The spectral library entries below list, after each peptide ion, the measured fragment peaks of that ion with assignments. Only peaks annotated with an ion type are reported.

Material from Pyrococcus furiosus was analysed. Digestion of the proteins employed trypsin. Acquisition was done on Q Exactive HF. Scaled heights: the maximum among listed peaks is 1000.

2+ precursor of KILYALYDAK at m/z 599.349
• 129.102 — 1000 (y1-H2O);
• 136.076 — 129 (immonium Y);
• 147.113 — 175 (y1);
• 200.139 — 30 (y2-H2O);
• 218.150 — 185 (y2);
• 225.157 — 25 (b2-NH3);
• 333.176 — 89 (y3);
• 348.191 — 156 (int(LYA));
• 355.269 — 29 (b3);
• 463.216 — 38 (int(ALYD));
• 496.238 — 60 (y4);
• 843.425 — 89 (y7);
• 956.500 — 141 (y8)
ID confidence: very strong

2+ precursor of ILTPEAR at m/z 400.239
• 158.093 — 164 (y1-NH3);
• 175.119 — 657 (y1);
• 199.178 — 1000 (a2);
• 215.139 — 83 (int(LT));
• 227.176 — 399 (b2);
• 229.130 — 47 (y2-NH3);
• 236.629 — 319 (y4^2);
• 246.156 — 616 (y2);
• 278.148 — 32 (y5-H2O^2);
• 334.691 — 31 (y6-H2O^2);
• 357.187 — 203 (y3-H2O);
• 375.198 — 67 (y3);
• 454.240 — 39 (y4-H2O);
• 455.224 — 58 (y4-NH3);
• 472.252 — 747 (y4);
• 573.299 — 706 (y5);
• 668.368 — 121 (y6-H2O);
• 686.381 — 281 (y6)
ID confidence: very strong